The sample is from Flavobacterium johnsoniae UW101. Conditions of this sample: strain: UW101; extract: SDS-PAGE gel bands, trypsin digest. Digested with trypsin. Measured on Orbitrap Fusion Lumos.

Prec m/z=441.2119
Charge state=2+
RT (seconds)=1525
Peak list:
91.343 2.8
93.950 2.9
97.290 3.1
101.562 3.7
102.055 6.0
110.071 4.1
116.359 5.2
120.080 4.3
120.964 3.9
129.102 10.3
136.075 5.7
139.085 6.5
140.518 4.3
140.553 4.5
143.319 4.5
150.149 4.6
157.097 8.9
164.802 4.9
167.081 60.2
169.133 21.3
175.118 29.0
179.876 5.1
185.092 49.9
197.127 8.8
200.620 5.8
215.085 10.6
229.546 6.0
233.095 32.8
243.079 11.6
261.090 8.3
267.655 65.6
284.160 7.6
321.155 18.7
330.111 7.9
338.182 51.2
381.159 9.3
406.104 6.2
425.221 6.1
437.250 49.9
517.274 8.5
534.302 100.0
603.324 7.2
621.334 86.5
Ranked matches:
* EMSPVYR (firm, 99%)
Formula: C38H60N10O12S
Monoisotopic mass: 880.4113 Da
Mass error: -2.3 ppm
Share of listed intensity explained: 84%
Protein match: NADH-quinone oxidoreductase subunit I (nuoI, A5FKJ9)
Protein's organism: Flavobacterium johnsoniae
Labelled peaks: y(1) (175.118) | y(2) (338.182) | y(3) (437.250) | y(4) (534.302) | y(4)^2 (267.655) | y(5) (621.334) | b(2) (261.090) | y(2)-NH3 (321.155) | y(4)-NH3 (517.274) | y(5)-H2O (603.324) | b(2)-H2O (243.079) | b(3)-H2O (330.111) | a(1) (102.055) | a(2) (233.095) | internal SP-CO (157.097) | internal SP-H2O (167.081) | internal PV-CO (169.133) | internal SP (185.092) | internal PV (197.127) | internal SPV (284.160) | immonium Y (136.075)